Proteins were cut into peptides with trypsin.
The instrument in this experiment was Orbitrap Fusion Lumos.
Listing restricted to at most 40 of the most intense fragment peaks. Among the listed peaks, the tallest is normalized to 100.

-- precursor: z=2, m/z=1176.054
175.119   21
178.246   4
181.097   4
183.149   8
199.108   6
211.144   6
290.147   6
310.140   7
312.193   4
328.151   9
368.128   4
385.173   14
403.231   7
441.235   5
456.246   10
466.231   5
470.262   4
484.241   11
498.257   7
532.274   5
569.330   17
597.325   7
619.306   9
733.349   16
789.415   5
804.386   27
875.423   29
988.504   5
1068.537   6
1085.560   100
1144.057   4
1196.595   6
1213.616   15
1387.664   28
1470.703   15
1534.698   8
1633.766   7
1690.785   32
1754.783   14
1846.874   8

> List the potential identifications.
LPTEGVGYM(+15.99)C(+71.04)QPLAANSEIDR
P(correct): 0.90
Also possible: none

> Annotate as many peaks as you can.
y1: 175.119
int PT-H2O: 181.097
a2: 183.149
int PT: 199.108
b2: 211.144
y2: 290.147
int PTE-H2O: 310.140
b3: 312.193
int PTE: 328.151
int GYM(+15.99): 368.128
int PTEG: 385.173
y3: 403.231
b4: 441.235
a5: 470.262
int PTEGV: 484.241
b5: 498.257
y4: 532.274
a6: 569.330
b6: 597.325
y5: 619.306
y6: 733.349
y7: 804.386
y8: 875.423
y9: 988.504
y10-NH3: 1068.537
y10: 1085.560
p-CH4SO++: 1144.057
y11-NH3: 1196.595
y11: 1213.616
y12: 1387.664
y13-CH4SO: 1470.703
y13: 1534.698
y14-CH4SO: 1633.766
y15-CH4SO: 1690.785
y15: 1754.783
y17-CH4SO: 1846.874